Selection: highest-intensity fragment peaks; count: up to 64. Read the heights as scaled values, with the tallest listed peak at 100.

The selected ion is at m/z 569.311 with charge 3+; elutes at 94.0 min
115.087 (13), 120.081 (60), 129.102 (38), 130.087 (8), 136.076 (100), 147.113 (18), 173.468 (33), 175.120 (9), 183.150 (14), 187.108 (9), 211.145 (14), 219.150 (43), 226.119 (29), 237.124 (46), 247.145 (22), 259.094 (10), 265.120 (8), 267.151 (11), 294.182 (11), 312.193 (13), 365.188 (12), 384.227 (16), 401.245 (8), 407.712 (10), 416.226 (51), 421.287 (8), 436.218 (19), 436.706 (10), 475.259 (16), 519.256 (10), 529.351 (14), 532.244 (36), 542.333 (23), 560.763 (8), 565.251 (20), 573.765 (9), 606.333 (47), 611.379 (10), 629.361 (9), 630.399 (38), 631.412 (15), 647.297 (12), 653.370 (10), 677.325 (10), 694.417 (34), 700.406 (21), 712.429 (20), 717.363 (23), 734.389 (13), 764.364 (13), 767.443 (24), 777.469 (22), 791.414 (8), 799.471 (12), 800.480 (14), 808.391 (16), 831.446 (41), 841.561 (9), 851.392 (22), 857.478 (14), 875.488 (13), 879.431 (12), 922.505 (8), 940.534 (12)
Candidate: K[Carboxymethyl]LTPITYPQGLAM[Oxidation]AK
Certainty: fair
Observed mass: 1704.911 Da
Fragment ions:
115.087 13 ?
120.081 60 ?
129.102 38 y1-18
130.087 8 y1-17
136.076 100 imm. Y
147.113 18 y1
173.468 33 ?
175.120 9 ?
183.150 14 ?
187.108 9 ?
211.145 14 ?
219.150 43 ?
226.119 29 ?
237.124 46 ?
247.145 22 ?
259.094 10 ?
265.120 8 ?
267.151 11 ?
294.182 11 int(LTP-18)
312.193 13 int(LTP)
365.188 12 y3
384.227 16 y8-64^2
401.245 8 b3
407.712 10 y8-17^2
416.226 51 y8^2
421.287 8 ?
436.218 19 y4
436.706 10 ?
475.259 16 int(PITY)
519.256 10 ?
529.351 14 ?
532.244 36 ?
542.333 23 y6-64
560.763 8 ?
565.251 20 ?
573.765 9 ?
606.333 47 y6
611.379 10 b5
629.361 9 ?
630.399 38 ?
631.412 15 ?
647.297 12 ?
653.370 10 ?
677.325 10 ?
694.417 34 b6-18
700.406 21 ?
712.429 20 b6
717.363 23 y7-17
734.389 13 y7
764.364 13 ?
767.443 24 y8-64
777.469 22 ?
791.414 8 ?
799.471 12 ?
800.480 14 ?
808.391 16 ?
831.446 41 y8
841.561 9 ?
851.392 22 ?
857.478 14 b7-18
875.488 13 b7
879.431 12 ?
922.505 8 ?
940.534 12 ?

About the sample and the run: Organism: Homo sapiens. Recorded for this sample: material: immortalized podocytes, streptavidin pulldown; treatment: BioID bait Rac1; genotype: wild type. Digestion protease: trypsin. Tandem mass spectra were obtained on Orbitrap Fusion.